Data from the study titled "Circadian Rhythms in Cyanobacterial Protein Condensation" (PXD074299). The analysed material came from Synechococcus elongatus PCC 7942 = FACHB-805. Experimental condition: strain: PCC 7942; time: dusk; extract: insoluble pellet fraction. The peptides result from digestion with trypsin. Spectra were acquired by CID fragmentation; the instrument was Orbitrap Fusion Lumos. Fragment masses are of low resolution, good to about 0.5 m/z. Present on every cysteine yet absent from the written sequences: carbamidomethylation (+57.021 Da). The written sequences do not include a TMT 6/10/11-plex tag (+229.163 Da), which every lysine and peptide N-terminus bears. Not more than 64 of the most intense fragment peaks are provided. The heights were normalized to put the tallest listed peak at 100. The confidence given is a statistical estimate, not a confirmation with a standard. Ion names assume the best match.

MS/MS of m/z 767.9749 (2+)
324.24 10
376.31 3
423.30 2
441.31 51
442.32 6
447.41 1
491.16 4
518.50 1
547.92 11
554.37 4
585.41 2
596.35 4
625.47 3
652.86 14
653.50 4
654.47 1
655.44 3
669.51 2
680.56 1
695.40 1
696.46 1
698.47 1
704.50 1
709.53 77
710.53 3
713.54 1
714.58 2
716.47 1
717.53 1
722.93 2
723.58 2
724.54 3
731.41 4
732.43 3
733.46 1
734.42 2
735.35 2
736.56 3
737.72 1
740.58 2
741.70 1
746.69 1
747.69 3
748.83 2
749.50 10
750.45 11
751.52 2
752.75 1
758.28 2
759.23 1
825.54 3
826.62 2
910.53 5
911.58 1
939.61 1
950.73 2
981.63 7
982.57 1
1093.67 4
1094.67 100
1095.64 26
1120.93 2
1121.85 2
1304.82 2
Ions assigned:
ion	m/z
b8	1094.67
y4	441.31
b8 M+1	1095.64
b7	981.63
y4 M+1	442.32
b6	910.53
y5	554.37
y7	724.54
y6	625.47
y4-H2O	423.30
b10	1304.82
b7 M+1	982.57
b6 M+1	911.58
Proposed peptide: LNQPEVAIPLLV
Match confidence: very strong
Elemental formula: C69[13C]4H124N15[15N]O19; Precursor error: +1.3 ppm; Peptide ends: one end was not made by the enzyme; Stretches of unproven order: L1-E5, P9-L10, L11-V12